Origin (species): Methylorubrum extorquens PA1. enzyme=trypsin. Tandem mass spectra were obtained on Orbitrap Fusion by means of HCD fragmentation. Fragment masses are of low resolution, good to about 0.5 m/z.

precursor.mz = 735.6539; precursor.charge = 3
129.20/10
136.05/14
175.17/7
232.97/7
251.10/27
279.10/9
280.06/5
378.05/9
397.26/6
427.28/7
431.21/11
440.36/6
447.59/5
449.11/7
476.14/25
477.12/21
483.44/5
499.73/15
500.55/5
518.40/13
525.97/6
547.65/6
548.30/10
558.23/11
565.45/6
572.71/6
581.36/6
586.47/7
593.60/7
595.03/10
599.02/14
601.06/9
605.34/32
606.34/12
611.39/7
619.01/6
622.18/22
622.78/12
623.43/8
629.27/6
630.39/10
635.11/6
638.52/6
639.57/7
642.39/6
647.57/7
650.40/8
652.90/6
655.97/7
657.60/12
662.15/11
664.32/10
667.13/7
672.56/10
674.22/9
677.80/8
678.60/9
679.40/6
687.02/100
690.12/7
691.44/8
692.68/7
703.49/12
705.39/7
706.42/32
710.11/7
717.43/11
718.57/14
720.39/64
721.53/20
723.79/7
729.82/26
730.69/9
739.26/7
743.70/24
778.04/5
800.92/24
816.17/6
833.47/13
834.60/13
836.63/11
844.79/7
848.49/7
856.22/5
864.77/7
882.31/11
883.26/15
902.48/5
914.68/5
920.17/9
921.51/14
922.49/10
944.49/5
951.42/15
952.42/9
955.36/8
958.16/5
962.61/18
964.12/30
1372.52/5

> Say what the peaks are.
175.17 is y1 +R, 431.21 is y4 +AAN, 518.40 is y5 +S, 605.34 is y6 +S, 720.39 is y7 +D, 833.47 is y8 +I, 962.61 is y9 +E, 882.31 is y15^2, 964.12 is y16^2 +Y, 279.10 is b2 +DY, 951.42 is b7, 622.18 is b9^2 +YE, 1372.52 is b10 +E, 687.02 is b10^2, 743.70 is b11^2 +I, 800.92 is b12^2 +D, 944.49 is y9-H2O, 251.10 is a2, 677.80 is b10-H2O^2 or b17^3, 729.82 is prec-H2O^3, 136.05 is imm(Y), 606.34 is y6 M+1, 721.53 is y7 M+1, 952.42 is b7 M+1

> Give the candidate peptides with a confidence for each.
DYYTRHDYEEIDSSAANR - very strong, 99%

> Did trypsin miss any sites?
Uncut after R5; total 1.